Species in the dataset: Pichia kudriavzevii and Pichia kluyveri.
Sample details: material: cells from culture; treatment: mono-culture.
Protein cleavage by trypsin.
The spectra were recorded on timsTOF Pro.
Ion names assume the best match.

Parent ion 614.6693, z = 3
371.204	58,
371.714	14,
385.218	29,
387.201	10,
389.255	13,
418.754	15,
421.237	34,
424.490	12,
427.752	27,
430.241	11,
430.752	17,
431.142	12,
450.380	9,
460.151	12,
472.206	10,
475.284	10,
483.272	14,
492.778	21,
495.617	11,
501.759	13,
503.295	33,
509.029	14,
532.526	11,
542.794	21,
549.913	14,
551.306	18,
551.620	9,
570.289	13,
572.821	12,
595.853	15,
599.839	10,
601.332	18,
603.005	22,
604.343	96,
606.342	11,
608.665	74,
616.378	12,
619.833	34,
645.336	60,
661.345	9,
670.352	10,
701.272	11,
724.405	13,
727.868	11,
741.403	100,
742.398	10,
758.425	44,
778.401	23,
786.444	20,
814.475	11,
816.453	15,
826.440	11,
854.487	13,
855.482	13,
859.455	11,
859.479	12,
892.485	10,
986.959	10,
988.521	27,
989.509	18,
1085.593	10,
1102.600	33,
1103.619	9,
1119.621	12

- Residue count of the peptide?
  Length: 15 residues.

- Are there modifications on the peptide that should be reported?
  No modification to report.

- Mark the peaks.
  741.403 (y6); 604.343 (y5); 608.665 (precursor-H2O 3+); 645.336 (b5); 371.204 (y6 2+); 758.425 (b6); 619.833 (b10 2+); 421.237 (b7-H2O 2+); 503.295 (y4); 385.218 (b3); 988.521 (b8); 427.752 (y7 2+); 542.794 (y9 2+); 551.306 (b9 2+); 855.482 (y7 iso1); 389.255 (y3); 854.487 (y7); 859.479 (b7); 430.241 (b7 2+); 670.352 (b11 2+); 661.345 (b11-H2O 2+)

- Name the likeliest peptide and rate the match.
  RDIPYLTELHTNTIR (prob. 99%)